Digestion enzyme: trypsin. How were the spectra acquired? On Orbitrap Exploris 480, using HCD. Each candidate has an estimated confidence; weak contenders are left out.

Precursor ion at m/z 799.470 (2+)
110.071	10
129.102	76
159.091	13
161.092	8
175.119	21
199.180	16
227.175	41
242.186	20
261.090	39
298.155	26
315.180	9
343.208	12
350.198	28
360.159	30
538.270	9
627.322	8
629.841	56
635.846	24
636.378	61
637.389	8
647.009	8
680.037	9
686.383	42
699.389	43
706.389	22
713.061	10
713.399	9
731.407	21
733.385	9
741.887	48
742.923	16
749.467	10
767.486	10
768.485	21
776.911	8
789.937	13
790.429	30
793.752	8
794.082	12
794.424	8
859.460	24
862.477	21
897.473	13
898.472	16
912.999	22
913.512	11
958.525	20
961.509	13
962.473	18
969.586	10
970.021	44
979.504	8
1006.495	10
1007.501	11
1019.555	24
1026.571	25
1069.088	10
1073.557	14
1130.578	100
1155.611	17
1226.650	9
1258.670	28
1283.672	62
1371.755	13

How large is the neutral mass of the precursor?
1596.925 Da, which is the difference m/z − 1.00728 multiplied by 2.

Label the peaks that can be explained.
[(175.12, "y1 +R"), (731.41, "y7"), (859.46, "y8 +Q"), (958.53, "y9 +V"), (1073.56, "y10 +D"), (1130.58, "y11 +G"), (1258.67, "y12 +K"), (629.84, "y12^2"), (1371.76, "y13 +L"), (686.38, "y13^2"), (742.92, "y14^2 +L"), (227.18, "b2 +IL"), (713.40, "y7-18"), (199.18, "a2")]

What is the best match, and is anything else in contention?
1. ILLKGDVQGSVEAIR (very high)

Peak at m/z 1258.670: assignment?
m/z 1258.670 is y12: the last 12 residues (KGDVQGSVEAIR), charge 1+.

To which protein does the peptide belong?
Translation initiation factor IF-2 (infB, B2UQQ3), residues 486 to 500.